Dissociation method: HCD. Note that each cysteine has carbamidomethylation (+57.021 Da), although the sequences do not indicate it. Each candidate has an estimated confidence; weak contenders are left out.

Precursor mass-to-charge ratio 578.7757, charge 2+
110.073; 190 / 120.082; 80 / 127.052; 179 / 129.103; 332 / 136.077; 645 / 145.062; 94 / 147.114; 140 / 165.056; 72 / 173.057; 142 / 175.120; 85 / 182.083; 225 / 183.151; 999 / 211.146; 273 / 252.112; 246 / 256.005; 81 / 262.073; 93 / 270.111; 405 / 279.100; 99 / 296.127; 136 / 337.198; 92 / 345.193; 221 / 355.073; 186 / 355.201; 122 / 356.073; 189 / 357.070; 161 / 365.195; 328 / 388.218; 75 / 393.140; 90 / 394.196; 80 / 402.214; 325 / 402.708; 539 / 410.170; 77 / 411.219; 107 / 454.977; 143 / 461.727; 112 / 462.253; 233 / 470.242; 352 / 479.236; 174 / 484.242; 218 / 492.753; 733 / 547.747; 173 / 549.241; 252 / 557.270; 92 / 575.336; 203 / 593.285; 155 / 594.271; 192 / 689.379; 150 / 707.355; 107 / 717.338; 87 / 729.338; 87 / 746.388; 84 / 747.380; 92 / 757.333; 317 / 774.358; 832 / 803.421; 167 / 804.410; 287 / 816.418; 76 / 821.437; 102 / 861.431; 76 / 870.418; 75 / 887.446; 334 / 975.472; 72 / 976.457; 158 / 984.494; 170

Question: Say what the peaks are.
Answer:
  183.151 int PI-CO
  774.358 y_7
  492.753 y_9(2+)
  136.077 imm Y
  270.111 b_3
  887.446 y_8
  365.195 b_8-H2O(2+)
  757.333 y_7-NH3
  211.146 int PI
  252.112 int GGH
  462.253 int PIGGH
  182.083 y_1
  484.242 y_9-NH3(2+)
  575.336 int PIGGHI
  110.073 imm H
  479.236 b_10-H2O(2+)
  984.494 y_9
  173.057 b_2
  296.127 y_2
  279.100 y_2-NH3
  145.062 a_2
  747.380 b_8
  393.140 y_3-NH3
  717.338 y_6
  410.170 y_3
  861.431 b_9
  870.418 y_8-NH3
  975.472 b_10

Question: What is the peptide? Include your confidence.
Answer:
1. GDPIGGHINNY - confident

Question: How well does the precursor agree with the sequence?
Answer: By calculation the m/z is 578.7727, which means an error of +5.1 ppm.